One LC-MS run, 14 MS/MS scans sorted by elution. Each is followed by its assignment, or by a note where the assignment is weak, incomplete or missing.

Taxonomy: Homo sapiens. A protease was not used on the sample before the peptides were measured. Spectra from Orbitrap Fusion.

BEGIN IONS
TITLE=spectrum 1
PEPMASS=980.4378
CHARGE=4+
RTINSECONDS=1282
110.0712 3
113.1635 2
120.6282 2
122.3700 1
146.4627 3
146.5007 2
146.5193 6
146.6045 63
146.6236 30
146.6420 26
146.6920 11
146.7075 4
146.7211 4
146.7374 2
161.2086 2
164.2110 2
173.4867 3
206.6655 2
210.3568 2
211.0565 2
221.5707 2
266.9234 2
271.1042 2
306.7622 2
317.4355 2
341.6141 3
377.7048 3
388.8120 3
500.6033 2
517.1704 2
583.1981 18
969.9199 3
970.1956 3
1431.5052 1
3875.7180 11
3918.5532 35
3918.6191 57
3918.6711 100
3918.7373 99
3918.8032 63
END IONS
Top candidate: no peptide assigned

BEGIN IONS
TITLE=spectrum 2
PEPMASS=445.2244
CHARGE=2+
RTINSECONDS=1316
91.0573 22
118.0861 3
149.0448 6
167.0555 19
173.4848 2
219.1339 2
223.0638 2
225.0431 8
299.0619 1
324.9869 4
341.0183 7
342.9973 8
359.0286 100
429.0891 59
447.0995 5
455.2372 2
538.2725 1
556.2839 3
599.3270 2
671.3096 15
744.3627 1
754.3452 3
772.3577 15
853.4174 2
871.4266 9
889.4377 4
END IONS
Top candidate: RGPSGTDTV
Assignment confidence: good, 90%
Molecular formula: C35H60N12O15; Precursor error: +4.6 ppm; Share of listed intensity explained: 16%; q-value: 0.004
What each peak is: [(118.0861, "y1"), (219.1339, "y2"), (455.2372, "b5"), (556.2839, "b6"), (671.3096, "b7"), (772.3577, "b8"), (538.2725, "b6-H2O"), (754.3452, "b8-H2O"), (744.3627, "a8"), (889.4377, "precursor")]

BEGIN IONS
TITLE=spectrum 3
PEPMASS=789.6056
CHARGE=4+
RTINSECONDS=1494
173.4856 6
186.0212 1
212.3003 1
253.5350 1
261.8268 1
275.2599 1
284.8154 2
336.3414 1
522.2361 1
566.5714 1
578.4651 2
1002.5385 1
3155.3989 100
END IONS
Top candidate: no reliable match

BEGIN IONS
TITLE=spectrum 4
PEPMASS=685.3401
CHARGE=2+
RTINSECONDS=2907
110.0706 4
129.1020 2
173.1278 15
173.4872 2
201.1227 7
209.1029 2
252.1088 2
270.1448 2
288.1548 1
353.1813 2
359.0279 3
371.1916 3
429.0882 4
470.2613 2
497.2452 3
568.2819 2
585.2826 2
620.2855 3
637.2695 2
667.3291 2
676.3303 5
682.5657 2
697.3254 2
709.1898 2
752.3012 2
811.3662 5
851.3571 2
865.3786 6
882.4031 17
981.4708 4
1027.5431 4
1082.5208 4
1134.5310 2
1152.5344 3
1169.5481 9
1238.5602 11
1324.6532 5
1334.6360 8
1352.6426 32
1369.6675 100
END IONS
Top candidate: SLSTVANEAHNNL
Assignment confidence: firm, 99%
Molecular formula: C56H92N18O22; Precursor error: +1.7 ppm; Share of listed intensity explained: 68%; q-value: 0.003
What each peak is: [(497.2452, "y4"), (568.2819, "y5"), (697.3254, "y6"), (811.3662, "y7"), (882.4031, "y8"), (981.4708, "y9"), (1082.5208, "y10"), (1169.5481, "y11"), (585.2826, "y11^2"), (201.1227, "b2"), (288.1548, "b3"), (865.3786, "y8-NH3"), (1152.5344, "y11-NH3"), (270.1448, "b3-H2O"), (371.1916, "b4-H2O"), (470.2613, "b5-H2O"), (173.1278, "a2"), (676.3303, "precursor-H2O^2"), (1369.6675, "precursor"), (110.0706, "immonium H")]

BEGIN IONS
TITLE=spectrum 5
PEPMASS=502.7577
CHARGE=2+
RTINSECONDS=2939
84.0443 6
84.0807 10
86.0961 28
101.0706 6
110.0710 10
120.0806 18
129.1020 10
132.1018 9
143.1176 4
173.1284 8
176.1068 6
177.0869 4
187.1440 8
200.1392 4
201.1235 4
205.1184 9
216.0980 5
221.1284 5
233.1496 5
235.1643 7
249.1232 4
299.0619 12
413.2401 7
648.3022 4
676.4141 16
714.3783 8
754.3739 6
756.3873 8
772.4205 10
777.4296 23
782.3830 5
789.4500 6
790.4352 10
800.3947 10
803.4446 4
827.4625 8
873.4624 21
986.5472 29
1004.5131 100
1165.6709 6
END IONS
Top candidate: FTVEHSVSV
Assignment confidence: speculative, 35%
What each peak is: [(205.1184, "y2"), (756.3873, "y7"), (249.1232, "b2"), (800.3947, "b7"), (782.3830, "b7-H2O"), (221.1284, "a2"), (84.0443, "immonium E-H2O"), (110.0710, "immonium H"), (120.0806, "immonium F")]

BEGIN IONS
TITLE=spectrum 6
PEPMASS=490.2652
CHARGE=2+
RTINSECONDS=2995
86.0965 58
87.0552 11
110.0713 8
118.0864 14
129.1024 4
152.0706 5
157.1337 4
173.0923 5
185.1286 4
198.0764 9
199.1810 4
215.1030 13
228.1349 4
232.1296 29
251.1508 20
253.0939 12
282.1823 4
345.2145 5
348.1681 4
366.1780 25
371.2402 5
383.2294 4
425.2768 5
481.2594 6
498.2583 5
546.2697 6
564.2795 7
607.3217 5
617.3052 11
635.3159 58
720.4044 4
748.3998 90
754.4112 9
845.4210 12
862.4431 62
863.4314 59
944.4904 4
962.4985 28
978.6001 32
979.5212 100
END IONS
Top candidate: LHDPTALNV
Assignment confidence: good, 95%
Molecular formula: C43H70N12O14; Precursor error: +2.4 ppm; Share of listed intensity explained: 77%; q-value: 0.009
What each peak is: [(118.0864, "y1"), (232.1296, "y2"), (345.2145, "y3"), (251.1508, "b2"), (366.1780, "b3"), (564.2795, "b5"), (635.3159, "b6"), (748.3998, "b7"), (862.4431, "b8"), (215.1030, "y2-NH3"), (348.1681, "b3-H2O"), (546.2697, "b5-H2O"), (617.3052, "b6-H2O"), (845.4210, "b8-NH3"), (607.3217, "a6"), (720.4044, "a7"), (481.2594, "precursor-H2O^2"), (979.5212, "precursor"), (157.1337, "int. AL-CO"), (173.0923, "int. TA"), (185.1286, "int. AL"), (228.1349, "int. LN"), (253.0939, "int. HD"), (383.2294, "int. PTAL"), (86.0965, "immonium L/I"), (87.0552, "immonium N"), (110.0713, "immonium H")]

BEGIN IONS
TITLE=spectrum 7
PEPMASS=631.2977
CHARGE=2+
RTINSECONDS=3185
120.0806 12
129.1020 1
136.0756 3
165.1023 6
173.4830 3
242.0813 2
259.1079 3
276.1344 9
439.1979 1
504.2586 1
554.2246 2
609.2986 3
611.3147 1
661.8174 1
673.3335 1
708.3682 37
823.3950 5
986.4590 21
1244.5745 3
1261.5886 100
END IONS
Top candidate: FQYDPSYRSV
Assignment confidence: good, 90%
Molecular formula: C58H80N14O18; Precursor error: +2.6 ppm; Share of listed intensity explained: 91%; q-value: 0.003
What each peak is: [(611.3147, "y5"), (708.3682, "y6"), (823.3950, "y7"), (986.4590, "y8"), (276.1344, "b2"), (439.1979, "b3"), (554.2246, "b4"), (259.1079, "b2-NH3"), (1261.5886, "precursor"), (504.2586, "int. PSYR"), (120.0806, "immonium F"), (136.0756, "immonium Y")]

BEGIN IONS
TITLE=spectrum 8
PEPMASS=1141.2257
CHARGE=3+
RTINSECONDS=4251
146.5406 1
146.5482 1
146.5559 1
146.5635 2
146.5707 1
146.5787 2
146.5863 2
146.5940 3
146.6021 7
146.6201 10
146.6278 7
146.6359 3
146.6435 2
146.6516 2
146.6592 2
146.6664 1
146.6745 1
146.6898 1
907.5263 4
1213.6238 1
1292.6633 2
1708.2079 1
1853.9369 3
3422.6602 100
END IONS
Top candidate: none found

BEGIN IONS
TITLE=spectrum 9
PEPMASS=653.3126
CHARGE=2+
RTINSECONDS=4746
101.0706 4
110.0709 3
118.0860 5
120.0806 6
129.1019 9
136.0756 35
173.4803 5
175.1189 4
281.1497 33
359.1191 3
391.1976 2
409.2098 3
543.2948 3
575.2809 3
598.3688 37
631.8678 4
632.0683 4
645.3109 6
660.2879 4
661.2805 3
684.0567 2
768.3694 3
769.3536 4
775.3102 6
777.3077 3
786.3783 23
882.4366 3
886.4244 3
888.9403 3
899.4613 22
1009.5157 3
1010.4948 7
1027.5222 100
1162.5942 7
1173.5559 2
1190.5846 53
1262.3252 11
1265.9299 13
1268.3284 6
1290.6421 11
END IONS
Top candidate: no peptide assigned

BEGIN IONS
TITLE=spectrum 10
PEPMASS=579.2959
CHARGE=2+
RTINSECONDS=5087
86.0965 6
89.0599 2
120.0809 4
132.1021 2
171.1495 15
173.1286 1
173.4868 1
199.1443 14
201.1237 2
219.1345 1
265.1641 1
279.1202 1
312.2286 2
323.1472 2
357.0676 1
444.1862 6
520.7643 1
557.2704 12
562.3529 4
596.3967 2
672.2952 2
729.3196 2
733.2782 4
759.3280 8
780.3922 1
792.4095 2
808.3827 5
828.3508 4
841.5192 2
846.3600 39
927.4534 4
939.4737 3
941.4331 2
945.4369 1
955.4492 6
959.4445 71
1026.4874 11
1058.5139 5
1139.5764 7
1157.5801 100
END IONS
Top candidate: no reliable match

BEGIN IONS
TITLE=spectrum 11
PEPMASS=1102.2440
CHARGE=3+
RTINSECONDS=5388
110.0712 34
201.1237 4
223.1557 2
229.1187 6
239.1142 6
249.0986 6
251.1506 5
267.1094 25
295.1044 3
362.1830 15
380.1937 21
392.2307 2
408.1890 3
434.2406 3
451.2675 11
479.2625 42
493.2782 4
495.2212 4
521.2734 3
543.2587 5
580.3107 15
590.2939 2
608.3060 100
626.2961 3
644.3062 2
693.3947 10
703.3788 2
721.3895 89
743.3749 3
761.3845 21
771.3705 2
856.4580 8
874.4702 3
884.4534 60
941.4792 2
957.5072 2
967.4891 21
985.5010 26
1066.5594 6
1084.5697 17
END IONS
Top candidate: no reliable match
A peptide near this m/z would explain some peaks: DLIHEIYTV (1+, m/z 1102.58): b2 229.1187, b4 479.2625, b5 608.3060, b6 721.3895, y6 761.3845, y7 874.4702, b7 884.4534, b8 985.5010

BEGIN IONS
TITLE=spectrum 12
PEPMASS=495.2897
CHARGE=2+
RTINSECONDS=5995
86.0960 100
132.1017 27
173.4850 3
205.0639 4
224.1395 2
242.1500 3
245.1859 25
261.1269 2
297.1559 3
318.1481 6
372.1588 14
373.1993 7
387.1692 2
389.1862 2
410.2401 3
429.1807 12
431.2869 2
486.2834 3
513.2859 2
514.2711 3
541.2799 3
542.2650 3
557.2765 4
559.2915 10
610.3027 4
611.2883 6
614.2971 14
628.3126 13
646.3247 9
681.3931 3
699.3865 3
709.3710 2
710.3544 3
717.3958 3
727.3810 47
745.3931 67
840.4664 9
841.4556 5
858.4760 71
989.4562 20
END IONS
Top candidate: IM(ox)QLGSVLL
Assignment confidence: good, 95%
Molecular formula: C44H80N10O13S; Precursor error: +2.2 ppm; Share of listed intensity explained: 80%; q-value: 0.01
What each peak is: [(132.1017, "y1"), (245.1859, "y2"), (431.2869, "y4"), (261.1269, "b2"), (389.1862, "b3"), (559.2915, "b5"), (646.3247, "b6"), (745.3931, "b7"), (858.4760, "b8"), (372.1588, "b3-NH3"), (541.2799, "b5-H2O"), (542.2650, "b5-NH3"), (628.3126, "b6-H2O"), (681.3931, "b7-CH4SO"), (727.3810, "b7-H2O"), (840.4664, "b8-H2O"), (841.4556, "b8-NH3"), (717.3958, "a7"), (486.2834, "precursor-H2O^2"), (242.1500, "int. QL"), (86.0960, "immonium L/I")]

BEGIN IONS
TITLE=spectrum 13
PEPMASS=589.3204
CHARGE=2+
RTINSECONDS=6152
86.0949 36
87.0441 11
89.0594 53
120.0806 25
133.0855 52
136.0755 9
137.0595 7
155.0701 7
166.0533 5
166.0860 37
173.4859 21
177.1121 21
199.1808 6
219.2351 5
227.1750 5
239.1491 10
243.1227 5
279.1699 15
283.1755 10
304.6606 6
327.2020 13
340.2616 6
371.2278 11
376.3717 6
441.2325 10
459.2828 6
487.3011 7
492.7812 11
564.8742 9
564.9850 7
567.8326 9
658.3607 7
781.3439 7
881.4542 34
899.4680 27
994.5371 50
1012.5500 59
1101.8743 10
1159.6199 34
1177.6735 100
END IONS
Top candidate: LLLM(ox)NGPGSLF
Assignment confidence: good, 95%
Molecular formula: C54H88N12O15S; Precursor error: +4.2 ppm; Share of listed intensity explained: 41%; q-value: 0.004
What each peak is: [(166.0860, "y1"), (279.1699, "y2"), (227.1750, "b2"), (340.2616, "b3"), (487.3011, "b4"), (658.3607, "b6"), (899.4680, "b9"), (1012.5500, "b10"), (881.4542, "b9-H2O"), (994.5371, "b10-H2O"), (199.1808, "a2"), (86.0949, "immonium L/I"), (120.0806, "immonium F")]

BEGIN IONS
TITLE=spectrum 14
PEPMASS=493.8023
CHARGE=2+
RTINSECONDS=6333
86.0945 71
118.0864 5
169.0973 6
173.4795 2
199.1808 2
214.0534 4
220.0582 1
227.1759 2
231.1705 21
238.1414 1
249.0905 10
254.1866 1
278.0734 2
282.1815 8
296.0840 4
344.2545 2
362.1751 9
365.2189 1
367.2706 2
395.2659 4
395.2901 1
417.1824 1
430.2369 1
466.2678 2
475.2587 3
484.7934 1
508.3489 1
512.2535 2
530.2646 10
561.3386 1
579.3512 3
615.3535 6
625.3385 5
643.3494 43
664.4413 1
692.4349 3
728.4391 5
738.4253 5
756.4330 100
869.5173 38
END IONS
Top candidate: M(ox)LPTAILLV
Assignment confidence: good, 90%
Molecular formula: C46H83N9O12S; Precursor error: +1.9 ppm; Share of listed intensity explained: 83%; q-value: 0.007
What each peak is: [(118.0864, "y1"), (231.1705, "y2"), (344.2545, "y3"), (530.2646, "b5"), (643.3494, "b6"), (756.4330, "b7"), (869.5173, "b8"), (466.2678, "b5-CH4SO"), (512.2535, "b5-H2O"), (579.3512, "b6-CH4SO"), (625.3385, "b6-H2O"), (692.4349, "b7-CH4SO"), (738.4253, "b7-H2O"), (615.3535, "a6"), (728.4391, "a7"), (484.7934, "precursor-H2O^2"), (199.1808, "int. IL-CO"), (227.1759, "int. IL"), (86.0945, "immonium L/I")]